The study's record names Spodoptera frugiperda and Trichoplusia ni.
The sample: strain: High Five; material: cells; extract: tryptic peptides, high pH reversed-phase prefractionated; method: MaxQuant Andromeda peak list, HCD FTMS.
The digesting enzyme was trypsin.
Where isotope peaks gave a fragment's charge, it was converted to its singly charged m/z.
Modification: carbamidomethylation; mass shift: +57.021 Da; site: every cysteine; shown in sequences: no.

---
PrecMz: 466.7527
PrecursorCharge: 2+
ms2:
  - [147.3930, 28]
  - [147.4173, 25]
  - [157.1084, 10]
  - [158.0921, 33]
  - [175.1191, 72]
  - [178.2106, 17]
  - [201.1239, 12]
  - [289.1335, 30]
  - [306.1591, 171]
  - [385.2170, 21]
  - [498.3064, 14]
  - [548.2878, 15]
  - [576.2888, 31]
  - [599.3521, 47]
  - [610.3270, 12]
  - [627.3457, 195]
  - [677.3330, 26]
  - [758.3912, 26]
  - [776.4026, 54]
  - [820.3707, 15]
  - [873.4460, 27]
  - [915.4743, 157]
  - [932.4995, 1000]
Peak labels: 175.1191 -> y1 +R | 306.1591 -> y2 +M | 548.2878 -> y4 +LE | 677.3330 -> y5 +E | 776.4026 -> y6 +V | 385.2170 -> b3 +RVE | 498.3064 -> b4 +L | 627.3457 -> b5 +E | 758.3912 -> b6 +M | 157.1084 -> y1-18 | 158.0921 -> y1-17 | 289.1335 -> y2-17 | 610.3270 -> b5-17 | 599.3521 -> a5 | 932.4995 -> precursor
Proposed sequence: RVELEMR (99%)
Modified residues: none
Elemental formula: C38H69N13O12S
Theoretical neutral mass: 931.4909 Da
Precursor error: -0.1 ppm
Matched intensity: 85%
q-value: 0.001
Observed mass: 931.491 Da